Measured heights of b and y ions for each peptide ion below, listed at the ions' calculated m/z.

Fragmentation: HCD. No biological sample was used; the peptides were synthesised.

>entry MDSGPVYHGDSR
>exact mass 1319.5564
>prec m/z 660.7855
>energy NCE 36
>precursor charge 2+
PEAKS
175.119; 10.00 y1
247.075; 15.00 b2
262.151; 100.00 y2
334.107; 6.00 b3
367.664; 7.00 y6²⁺
434.199; 21.00 y4
465.725; 18.01 y8²⁺
494.236; 10.00 y9²⁺
537.752; 8.00 y10²⁺
571.258; 50.00 y5
595.265; 7.00 y11²⁺
734.322; 52.98 y6
833.390; 11.00 y7
930.443; 27.00 y8
987.464; 18.01 y9
1074.496; 16.00 y10
1189.523; 6.00 y11

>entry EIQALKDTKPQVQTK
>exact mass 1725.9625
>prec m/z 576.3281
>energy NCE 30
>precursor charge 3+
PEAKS
147.113; 14.00 y1
243.134; 11.00 b2
248.160; 9.00 y2
350.703; 58.01 y6²⁺
371.193; 10.00 b3
376.219; 5.00 y3
414.751; 2.00 y7²⁺
442.230; 8.00 b4
465.274; 42.99 y8²⁺
475.287; 8.00 y4
514.293; 2.00 b9²⁺
522.788; 8.00 y9²⁺
555.314; 5.00 b5
586.835; 26.00 y10²⁺
603.346; 5.00 y5
643.377; 26.00 y11²⁺
678.896; 54.00 y12²⁺
700.399; 100.00 y6
742.925; 52.00 y13²⁺
790.936; 3.00 b14²⁺
798.436; 22.00 b7
799.467; 8.00 y14²⁺
899.483; 2.00 b8
929.541; 7.00 y8
1027.578; 5.00 b9
1044.568; 7.00 y9
1172.663; 2.00 y10

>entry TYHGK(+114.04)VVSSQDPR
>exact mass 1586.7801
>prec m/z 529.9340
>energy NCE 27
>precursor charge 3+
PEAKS
175.119; 4.00 y1
258.132; 1.00 y4²⁺
265.118; 5.00 b2
272.172; 100.00 y2
301.648; 2.00 y5²⁺
345.164; 2.00 y6²⁺
351.172; 3.00 b5²⁺
387.199; 12.00 y3
394.698; 3.00 y7²⁺
400.706; 15.00 b6²⁺
402.177; 8.00 b3
450.240; 20.00 b7²⁺
459.199; 1.00 b4
493.756; 5.00 b8²⁺
515.257; 11.00 y4
537.272; 2.00 b9²⁺
593.812; 3.00 y10²⁺
601.302; 2.00 b10²⁺
602.289; 25.00 y5
658.815; 20.00 b11²⁺
662.342; 12.00 y11²⁺
689.321; 64.99 y6
701.337; 8.00 b5
788.390; 18.99 y7
800.405; 20.00 b6
887.458; 4.00 y8
899.473; 12.00 b7
986.505; 4.00 b8

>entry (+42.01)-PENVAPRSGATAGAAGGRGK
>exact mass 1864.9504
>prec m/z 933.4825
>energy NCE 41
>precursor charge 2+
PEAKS
147.113; 5.00 y1
204.134; 16.00 y2
269.113; 70.02 b2
360.235; 4.00 y3
383.156; 100.00 b3
417.257; 2.00 y4
474.278; 5.00 y5
482.225; 41.99 b4
545.315; 4.00 y6
553.262; 10.00 b5
657.355; 11.00 y15²⁺
673.374; 8.00 y8
692.874; 5.00 y16²⁺
742.408; 3.00 y17²⁺
744.411; 10.00 y9
799.430; 10.00 y18²⁺
806.416; 4.00 b7
831.919; 6.00 b18²⁺
845.459; 10.00 y10
860.430; 6.00 b19²⁺
893.448; 3.00 b8
973.517; 11.00 y12
1060.549; 16.00 y13
1122.554; 4.00 b11
1250.612; 5.00 b13
1321.650; 3.00 b14
1392.687; 3.00 b15

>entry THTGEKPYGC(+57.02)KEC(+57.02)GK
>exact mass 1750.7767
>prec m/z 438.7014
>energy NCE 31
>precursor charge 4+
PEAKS
147.113; 13.00 y1
204.134; 9.00 y2
239.114; 100.00 b2
340.162; 11.00 b3
364.165; 25.00 y3
366.828; 68.99 y9³⁺
391.170; 8.00 y6²⁺
397.183; 9.00 b4
419.681; 26.00 y7²⁺
471.548; 14.00 y12³⁺
493.208; 18.01 y4
501.213; 43.99 y8²⁺
505.231; 39.99 y13³⁺
526.226; 15.00 b5
535.898; 8.00 b14³⁺
549.739; 79.00 y9²⁺
621.302; 10.00 y5
706.818; 8.00 y12²⁺
838.355; 22.00 y7
1001.418; 8.00 y8

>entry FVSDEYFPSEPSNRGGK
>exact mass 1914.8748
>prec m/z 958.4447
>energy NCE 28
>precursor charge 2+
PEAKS
247.144; 6.00 b2
449.203; 4.00 b4
514.760; 4.00 y10²⁺
578.246; 8.00 b5
588.294; 6.00 y11²⁺
669.826; 1.00 y12²⁺
715.385; 35.01 y7
734.347; 8.00 y13²⁺
741.309; 13.00 b6
791.860; 1.00 y14²⁺
835.376; 16.00 y15²⁺
844.427; 4.00 y8
884.910; 2.00 y16²⁺
888.377; 11.00 b7
931.459; 6.00 y9
1028.512; 100.00 y10
1175.580; 25.00 y11
1201.505; 3.00 b10
1338.644; 9.00 y12
1467.686; 2.00 y13
1669.745; 1.00 y15

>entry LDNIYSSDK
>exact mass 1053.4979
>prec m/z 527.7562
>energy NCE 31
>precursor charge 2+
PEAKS
147.113; 8.00 y1
229.118; 37.01 b2
262.140; 9.00 y2
343.161; 38.99 b3
349.172; 18.99 y3
436.204; 42.99 y4
456.245; 3.00 b4
599.267; 100.00 y5
712.351; 23.00 y6
826.394; 60.01 y7
941.421; 58.98 y8

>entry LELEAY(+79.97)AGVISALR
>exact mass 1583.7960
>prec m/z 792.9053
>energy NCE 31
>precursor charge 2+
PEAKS
175.119; 13.00 y1
243.134; 100.00 b2
288.203; 8.00 y2
356.218; 21.00 b3
359.240; 3.00 y3
446.272; 32.01 y4
485.261; 10.00 b4
550.779; 12.00 y10²⁺
556.298; 4.00 b5
559.356; 37.01 y5
658.425; 12.00 y6
671.842; 5.00 y12²⁺
715.446; 54.00 y7
786.483; 58.01 y8
799.327; 3.00 b6
1029.513; 52.00 y9
1100.550; 89.01 y10
1229.593; 16.00 y11
1342.677; 18.01 y12

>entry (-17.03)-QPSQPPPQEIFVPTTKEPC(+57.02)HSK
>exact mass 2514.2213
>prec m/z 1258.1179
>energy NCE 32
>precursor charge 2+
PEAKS
209.092; 7.00 b2
371.204; 6.00 y3
424.183; 62.99 b4
521.235; 18.01 b5
628.287; 48.00 y5
757.330; 8.00 y6
843.400; 2.00 b8
885.425; 6.00 y7
949.477; 8.00 y16²⁺
972.442; 6.00 b9
986.472; 4.00 y8
998.004; 31.01 y17²⁺
1046.530; 100.00 y18²⁺
1085.526; 4.00 b10
1087.520; 3.00 y9
1184.573; 87.99 y10
1283.641; 12.00 y11
1430.710; 16.00 y12
1543.794; 11.00 y13
1672.836; 6.00 y14
1897.948; 7.00 y16
1995.000; 7.00 y17

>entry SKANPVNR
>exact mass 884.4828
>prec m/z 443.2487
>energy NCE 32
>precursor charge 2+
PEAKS
175.119; 10.00 y1
216.134; 20.00 b2
243.145; 2.00 y4²⁺
287.171; 7.00 b3
289.162; 5.00 y2
356.193; 6.00 b7²⁺
388.230; 3.00 y3
399.733; 11.00 y7²⁺
401.214; 3.00 b4
485.283; 50.00 y4
599.326; 35.01 y5
670.363; 100.00 y6

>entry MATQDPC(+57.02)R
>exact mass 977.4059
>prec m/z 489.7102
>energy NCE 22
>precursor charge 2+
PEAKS
175.119; 12.00 y1
203.085; 43.99 b2
304.133; 47.00 b3
388.671; 75.98 y6²⁺
424.190; 17.00 y7²⁺
432.202; 83.98 y3
547.229; 79.98 y4
675.288; 50.98 y5
776.336; 100.00 y6
847.373; 56.98 y7

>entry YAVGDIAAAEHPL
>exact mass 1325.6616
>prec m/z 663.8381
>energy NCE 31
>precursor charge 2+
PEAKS
132.102; 2.00 y1
229.155; 21.00 y2
235.108; 100.00 b2
334.176; 9.00 b3
366.214; 18.01 y3
391.198; 3.00 b4
411.229; 3.00 y8²⁺
495.256; 7.00 y4
506.225; 10.00 b5
546.788; 3.00 y11²⁺
566.293; 17.00 y5
619.309; 3.00 b6
637.330; 28.00 y6
690.346; 3.00 b7
708.367; 50.98 y7
821.452; 15.00 y8
936.479; 12.00 y9
993.500; 56.98 y10
1092.568; 26.00 y11
1098.521; 1.00 b11
1163.605; 5.00 y12

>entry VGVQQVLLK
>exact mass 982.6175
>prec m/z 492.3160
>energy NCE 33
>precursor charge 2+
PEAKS
147.113; 100.00 y1
157.097; 25.00 b2
256.166; 6.00 b3
260.197; 68.02 y2
364.737; 5.00 y6²⁺
373.281; 49.00 y3
384.224; 5.00 b4
414.271; 6.00 y7²⁺
472.349; 18.01 y4
512.283; 17.00 b5
600.408; 26.00 y5
611.351; 4.00 b6
728.466; 54.98 y6
827.535; 14.00 y7
884.556; 66.99 y8

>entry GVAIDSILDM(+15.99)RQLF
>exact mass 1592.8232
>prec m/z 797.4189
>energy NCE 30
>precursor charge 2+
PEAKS
166.086; 16.00 y1
228.134; 100.00 b3
279.170; 7.00 y2
341.218; 23.00 b4
456.245; 20.00 b5
543.277; 17.00 b6
563.330; 9.00 y4
594.308; 7.00 b11²⁺
656.361; 11.00 b7
658.337; 7.00 b12²⁺
710.365; 41.99 y5
825.392; 58.01 y6
938.476; 62.99 y7
1051.560; 17.00 y8
1138.593; 27.00 y9
1253.620; 47.00 y10
1366.703; 12.00 y11